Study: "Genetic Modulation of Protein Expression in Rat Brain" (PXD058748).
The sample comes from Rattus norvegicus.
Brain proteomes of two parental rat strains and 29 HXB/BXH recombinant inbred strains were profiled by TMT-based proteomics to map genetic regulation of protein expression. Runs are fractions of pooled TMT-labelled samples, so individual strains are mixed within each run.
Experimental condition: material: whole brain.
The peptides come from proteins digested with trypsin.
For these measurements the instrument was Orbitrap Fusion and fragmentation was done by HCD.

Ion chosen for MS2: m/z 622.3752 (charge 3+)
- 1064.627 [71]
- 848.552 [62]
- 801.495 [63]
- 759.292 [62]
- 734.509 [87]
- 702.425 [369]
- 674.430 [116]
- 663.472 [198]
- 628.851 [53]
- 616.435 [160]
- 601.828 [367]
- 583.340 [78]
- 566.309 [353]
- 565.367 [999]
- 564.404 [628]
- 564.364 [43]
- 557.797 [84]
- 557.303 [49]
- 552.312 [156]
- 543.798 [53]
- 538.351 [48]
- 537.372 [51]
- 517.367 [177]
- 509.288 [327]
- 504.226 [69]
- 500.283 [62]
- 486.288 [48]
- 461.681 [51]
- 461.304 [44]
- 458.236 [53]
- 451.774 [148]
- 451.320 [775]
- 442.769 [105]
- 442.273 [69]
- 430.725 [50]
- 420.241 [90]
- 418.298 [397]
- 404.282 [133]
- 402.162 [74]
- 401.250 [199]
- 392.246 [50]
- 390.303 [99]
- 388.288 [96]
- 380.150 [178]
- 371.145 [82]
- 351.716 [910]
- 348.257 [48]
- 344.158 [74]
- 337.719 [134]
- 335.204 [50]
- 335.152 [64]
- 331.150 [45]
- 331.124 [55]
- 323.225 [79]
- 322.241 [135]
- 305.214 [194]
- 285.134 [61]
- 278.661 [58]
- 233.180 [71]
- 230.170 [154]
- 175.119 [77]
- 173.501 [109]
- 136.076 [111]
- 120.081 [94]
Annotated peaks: 451.320 is y1 +K(tmtpro); 564.404 is y2 +I; 663.472 is y3 +V; 734.509 is y4 +A; 848.552 is y5 +N; 1064.627 is y7 +TD; 418.298 is b1 +(tmtpro)-I; 565.367 is b2 +F; 702.425 is b3 +H; 351.716 is b3++; 801.495 is b4 +V; 401.250 is b4++; 451.774 is b5++ +T; 509.288 is b6++ +D; 566.309 is b7++ +N; 601.828 is b8++ +A; 392.246 is b4-H2O++; 442.769 is b5-H2O++; 500.283 is b6-H2O++; 557.303 is b7-H2O++; 557.797 is b7-NH3++; 390.303 is a1; 537.372 is a2; 674.430 is a3; 285.134 is internal-FH; 331.124 is internal-TDN; 402.162 is internal-TDNA; 120.081 is F immonium; 305.214 is whole tag
Candidate: (tmtpro)-IFHVTDNAVIK(tmtpro)
P(correct): 0.99
PTMs: a TMTpro tag on the N-terminus and a TMTpro tag on K11
Chemical formula: C74[13C]14H143N17[15N]4O22
Precursor mass error: -1.6 ppm
Cleavages seen: 10 of 10
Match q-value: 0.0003